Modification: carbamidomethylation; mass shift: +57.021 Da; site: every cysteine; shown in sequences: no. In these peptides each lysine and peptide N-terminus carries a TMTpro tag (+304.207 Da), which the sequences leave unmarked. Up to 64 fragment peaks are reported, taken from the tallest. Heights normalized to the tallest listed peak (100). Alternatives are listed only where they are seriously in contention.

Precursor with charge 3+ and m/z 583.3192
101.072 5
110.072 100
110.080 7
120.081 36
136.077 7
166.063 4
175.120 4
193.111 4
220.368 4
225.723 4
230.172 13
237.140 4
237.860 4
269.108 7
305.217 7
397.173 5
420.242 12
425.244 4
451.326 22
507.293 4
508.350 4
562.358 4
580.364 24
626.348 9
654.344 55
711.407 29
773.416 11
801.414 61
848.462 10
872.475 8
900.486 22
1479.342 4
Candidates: {"DYAFVHMEK": "high, 99%"}
Modified residues: only the fixed ones | Formula: C68[13C]14H124N14[15N]4O21S | Theoretical neutral mass: 1746.9260 Da | Mass error: +5.6 ppm | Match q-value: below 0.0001 | Precursor neutral mass: 1746.936 Da | Order not fixed by the main ion series: Y2-A3
Peak identities:
101.072 5 unassigned
110.072 100 imm H
110.080 7 unassigned
120.081 36 imm F
136.077 7 imm Y
166.063 4 unassigned
175.120 4 unassigned
193.111 4 unassigned
220.368 4 unassigned
225.723 4 unassigned
230.172 13 unassigned
237.140 4 unassigned
237.860 4 unassigned
269.108 7 HM internal
305.217 7 tag ion
397.173 5 unassigned
420.242 12 b1
425.244 4 unassigned
451.326 22 y1
507.293 4 unassigned
508.350 4 unassigned
562.358 4 y2-H2O
580.364 24 y2
626.348 9 a3
654.344 55 b3
711.407 29 y3
773.416 11 a4
801.414 61 b4
848.462 10 y4
872.475 8 unassigned
900.486 22 b5
1479.342 4 unassigned

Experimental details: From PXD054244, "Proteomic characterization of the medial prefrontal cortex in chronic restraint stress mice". The sample is from Mus musculus. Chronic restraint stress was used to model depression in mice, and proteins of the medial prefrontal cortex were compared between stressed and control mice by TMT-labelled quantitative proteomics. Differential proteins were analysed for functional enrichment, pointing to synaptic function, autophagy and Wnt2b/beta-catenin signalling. The sample: material: medial prefrontal cortex. Proteins were cut into peptides with trypsin. MS instrument: Orbitrap Fusion Lumos.